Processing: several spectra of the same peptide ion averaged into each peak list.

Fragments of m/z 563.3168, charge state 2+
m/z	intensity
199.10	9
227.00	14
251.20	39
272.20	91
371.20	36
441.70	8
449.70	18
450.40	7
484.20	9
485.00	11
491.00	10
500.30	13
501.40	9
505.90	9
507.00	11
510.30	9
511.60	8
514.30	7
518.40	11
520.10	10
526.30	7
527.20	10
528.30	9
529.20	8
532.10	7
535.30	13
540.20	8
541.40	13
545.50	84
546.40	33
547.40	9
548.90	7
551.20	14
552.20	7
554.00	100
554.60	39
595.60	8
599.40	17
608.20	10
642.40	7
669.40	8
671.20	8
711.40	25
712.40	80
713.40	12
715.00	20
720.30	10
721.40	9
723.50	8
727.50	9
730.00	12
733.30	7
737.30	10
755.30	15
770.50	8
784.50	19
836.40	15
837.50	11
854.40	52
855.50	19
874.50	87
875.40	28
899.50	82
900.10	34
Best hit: LLDGQDLVPR - 99%
Formula: C49H84N14O16
Theoretical neutral mass: 1124.6190 Da
Share of listed intensity explained: 41%
Organism: Rattus norvegicus
Residues the ladder does not order: P9-R10
Ion assignments:
a2: 199.10
b2: 227.00
y2: 272.20
y3: 371.20
y8 2+: 450.40
y4: 484.20
y9 2+: 507.00
b5-NH3: 510.30
b5: 527.20
precursor-H2O 2+: 554.00
y5: 599.40
b6: 642.40
y6: 727.50
b7-H2O: 737.30
b7: 755.30
y7: 784.50
b8-H2O: 836.40
b8: 854.40
b8 13C: 855.50
y8: 899.50

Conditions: The sample was prepared from Rattus norvegicus. Fragmentation = CID. The fragment scans are low resolution (about ±0.5 m/z).